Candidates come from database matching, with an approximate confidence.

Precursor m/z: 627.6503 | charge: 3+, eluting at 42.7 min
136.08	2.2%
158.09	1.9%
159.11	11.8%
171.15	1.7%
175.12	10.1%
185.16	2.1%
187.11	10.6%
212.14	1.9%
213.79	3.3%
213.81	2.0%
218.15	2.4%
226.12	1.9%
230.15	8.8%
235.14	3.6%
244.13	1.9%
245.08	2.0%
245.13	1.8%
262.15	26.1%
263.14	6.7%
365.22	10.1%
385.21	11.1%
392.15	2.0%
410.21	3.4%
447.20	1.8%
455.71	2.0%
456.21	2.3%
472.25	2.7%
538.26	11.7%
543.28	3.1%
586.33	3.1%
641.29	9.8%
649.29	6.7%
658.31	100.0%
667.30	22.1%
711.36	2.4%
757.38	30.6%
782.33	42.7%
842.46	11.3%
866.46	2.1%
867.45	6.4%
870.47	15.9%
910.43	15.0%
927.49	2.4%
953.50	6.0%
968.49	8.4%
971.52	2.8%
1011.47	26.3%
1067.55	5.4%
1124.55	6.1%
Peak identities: 175.12 [y1], 262.15 [y2], 538.26 [y4], 667.30 [y5], 782.33 [y6], 910.43 [y7], 455.71 [y7²⁺], 1011.47 [y8], 1124.55 [y9], 385.21 [b3], 472.25 [b4], 543.28 [b5], 658.31 [b6], 757.38 [b7], 870.47 [b8], 971.52 [b9], 158.09 [y1-NH3], 245.13 [y2-NH3], 649.29 [y5-H2O], 447.20 [y7-NH3²⁺], 263.14 [b5-H2O²⁺], 641.29 [b6-NH3], 953.50 [b9-H2O], 212.14 [int(TK-H2O)], 230.15 [int(TK)], 245.08 [int(DE)], 456.21 [y7²⁺+i]
Sequence: RLDSADVLTKDEFESR - confident, 99%
Molecular formula: C79H129N23O30; Cleavages seen: 12 of 15; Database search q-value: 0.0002; Precursor neutral mass: 1879.929 Da; Order not fixed by the main ion series: R1-D3, F13-E14

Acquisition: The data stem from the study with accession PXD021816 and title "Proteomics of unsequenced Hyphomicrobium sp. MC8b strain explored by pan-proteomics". Sample species: Hyphomicrobium sp. MC8b. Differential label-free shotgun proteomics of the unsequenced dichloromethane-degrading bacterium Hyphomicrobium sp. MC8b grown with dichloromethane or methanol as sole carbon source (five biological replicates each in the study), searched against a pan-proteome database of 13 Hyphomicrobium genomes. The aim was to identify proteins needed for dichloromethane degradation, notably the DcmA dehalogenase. Experimental condition: strain: MC8b; material: cells; medium: mineral minimal medium; time: exponential phase; genome: PRJEB40967. Enzymatic digestion was performed using trypsin. Spectra were acquired on Q Exactive HF.